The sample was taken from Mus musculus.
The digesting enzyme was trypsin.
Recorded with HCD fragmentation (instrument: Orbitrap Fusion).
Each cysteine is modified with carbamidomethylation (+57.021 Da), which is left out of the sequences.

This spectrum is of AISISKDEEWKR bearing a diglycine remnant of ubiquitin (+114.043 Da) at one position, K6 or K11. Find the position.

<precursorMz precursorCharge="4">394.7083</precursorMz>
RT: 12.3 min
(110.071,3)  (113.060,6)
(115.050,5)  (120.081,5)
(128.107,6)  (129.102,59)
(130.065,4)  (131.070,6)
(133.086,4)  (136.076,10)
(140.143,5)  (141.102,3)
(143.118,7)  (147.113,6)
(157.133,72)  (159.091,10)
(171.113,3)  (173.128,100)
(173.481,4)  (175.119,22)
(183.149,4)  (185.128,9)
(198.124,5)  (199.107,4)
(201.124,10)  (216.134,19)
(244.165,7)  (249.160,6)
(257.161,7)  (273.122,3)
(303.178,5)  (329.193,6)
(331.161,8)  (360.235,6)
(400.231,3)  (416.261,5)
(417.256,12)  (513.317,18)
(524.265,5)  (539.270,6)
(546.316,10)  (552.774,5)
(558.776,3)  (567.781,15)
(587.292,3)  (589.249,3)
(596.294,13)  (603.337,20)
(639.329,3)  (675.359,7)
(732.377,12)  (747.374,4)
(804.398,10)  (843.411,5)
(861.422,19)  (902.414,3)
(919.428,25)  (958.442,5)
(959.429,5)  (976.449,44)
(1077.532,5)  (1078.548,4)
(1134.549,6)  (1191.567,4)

y3 at 603.337, y5 at 861.422 and y6 at 976.449 will fit K11 but will not fit K6. The modified site is K11, giving AISISKDEEWK(gg)R.

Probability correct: 0.99
Annotated peaks: 175.119 [y1] | 417.256 [y2] | 603.337 [y3] | 732.377 [y4] | 861.422 [y5] | 976.449 [y6] | 552.774 [y7^2] | 1191.567 [y8] | 596.294 [y8^2] | 185.128 [b2] | 400.231 [y2-NH3] | 843.411 [y5-H2O] | 958.442 [y6-H2O] | 959.429 [y6-NH3] | 157.133 [a2] | 244.165 [a3] | 331.161 [int(SKD)] | 159.091 [imm W]